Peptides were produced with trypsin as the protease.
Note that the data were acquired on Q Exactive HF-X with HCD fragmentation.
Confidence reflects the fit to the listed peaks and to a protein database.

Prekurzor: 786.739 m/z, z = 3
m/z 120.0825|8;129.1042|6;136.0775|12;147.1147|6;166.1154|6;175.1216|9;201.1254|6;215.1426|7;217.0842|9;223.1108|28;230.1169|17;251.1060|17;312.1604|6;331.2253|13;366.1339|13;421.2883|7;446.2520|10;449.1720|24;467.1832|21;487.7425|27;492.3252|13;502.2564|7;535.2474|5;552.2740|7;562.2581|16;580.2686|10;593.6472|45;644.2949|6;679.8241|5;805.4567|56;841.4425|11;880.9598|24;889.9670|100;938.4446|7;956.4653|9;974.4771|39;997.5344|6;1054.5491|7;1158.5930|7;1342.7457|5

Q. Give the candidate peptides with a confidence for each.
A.
#1 SYDTLPPLLAPTDPGSATN[+0.9840]DRR	95%

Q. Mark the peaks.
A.
y17^2 889.9670
y9 974.4771
a2 223.1108
y9^2 487.7425
b4-18 449.1720
y17-18^2 880.9598
b4 467.1832
b2 251.1060
b5-18 562.2581
b3 366.1339
internal PPLLA 492.3252
y2 331.2253
imm Y 136.0775
y16^2 841.4425
y3 446.2520
b5 580.2686
y9-18 956.4653
y1 175.1216
internal DT 217.0842
a5 552.2740
y20^2 1054.5491
internal TL 215.1426
internal LPPL 421.2883
y2^2 166.1154
y13^2 679.8241

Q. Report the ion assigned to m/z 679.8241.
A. m/z 679.8241 is due to y13^2, that is, the last 13 residues (APTDPGSATNDRR), charge 2+.

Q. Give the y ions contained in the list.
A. y1, y2, y3, y9, y13, y16, y17 and y20.

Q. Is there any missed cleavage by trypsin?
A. Cleavage was missed after R21, for a total of 1.